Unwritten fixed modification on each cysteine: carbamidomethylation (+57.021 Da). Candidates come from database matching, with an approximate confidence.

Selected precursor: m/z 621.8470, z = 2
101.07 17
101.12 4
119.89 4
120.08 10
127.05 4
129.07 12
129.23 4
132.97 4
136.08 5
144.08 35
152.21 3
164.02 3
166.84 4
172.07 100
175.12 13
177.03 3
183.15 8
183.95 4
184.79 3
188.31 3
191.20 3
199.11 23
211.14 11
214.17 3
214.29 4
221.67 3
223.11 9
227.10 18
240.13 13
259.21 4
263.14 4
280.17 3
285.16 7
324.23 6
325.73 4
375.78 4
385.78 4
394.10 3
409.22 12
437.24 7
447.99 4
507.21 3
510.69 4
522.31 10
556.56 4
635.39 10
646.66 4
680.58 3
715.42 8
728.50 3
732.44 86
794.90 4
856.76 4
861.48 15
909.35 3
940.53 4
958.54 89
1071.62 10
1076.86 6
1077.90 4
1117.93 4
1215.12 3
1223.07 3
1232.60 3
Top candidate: [Carbamyl]-QLPEPLISFR (almost certain)
Chemical formula: C57H91N15O16; Calculated monoisotopic mass: 1241.6768 Da; Precursor mass error: +2.1 ppm; Matched intensity: 73%; Backbone bonds with an ion: 8 of 9; Neutral mass: 1241.679 Da; Residues whose order the peaks leave open: S8-F9
Annotated peaks:
101.07 17 imm(Q)
101.12 4 n/a
119.89 4 n/a
120.08 10 imm(F)
127.05 4 n/a
129.07 12 n/a
129.23 4 n/a
132.97 4 n/a
136.08 5 n/a
144.08 35 a1
152.21 3 n/a
164.02 3 n/a
166.84 4 n/a
172.07 100 b1
175.12 13 y1
177.03 3 n/a
183.15 8 internal LP-CO
183.95 4 n/a
184.79 3 n/a
188.31 3 n/a
191.20 3 n/a
199.11 23 internal PE-CO
211.14 11 internal LP
214.17 3 n/a
214.29 4 n/a
221.67 3 n/a
223.11 9 n/a
227.10 18 internal PE
240.13 13 n/a
259.21 4 n/a
263.14 4 n/a
280.17 3 n/a
285.16 7 b2
324.23 6 internal PLI
325.73 4 n/a
375.78 4 n/a
385.78 4 n/a
394.10 3 n/a
409.22 12 y3
437.24 7 internal LPEP
447.99 4 n/a
507.21 3 n/a
510.69 4 n/a
522.31 10 y4
556.56 4 n/a
635.39 10 y5
646.66 4 n/a
680.58 3 n/a
715.42 8 y6-NH3
728.50 3 n/a
732.44 86 y6
794.90 4 n/a
856.76 4 n/a
861.48 15 y7
909.35 3 n/a
940.53 4 y8-H2O
958.54 89 y8
1071.62 10 y9
1076.86 6 n/a
1077.90 4 n/a
1117.93 4 n/a
1215.12 3 n/a
1223.07 3 n/a
1232.60 3 n/a

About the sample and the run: Species: Homo sapiens. Experimental condition: clinical group: histologically normal; time: adult; material: monocytes; extract: basic reversed-phase peptide fractionation; method: basic reversed-phase fractionation, LTQ Orbitrap Velos; fraction: 17. Protease: trypsin. Fragmentation = HCD.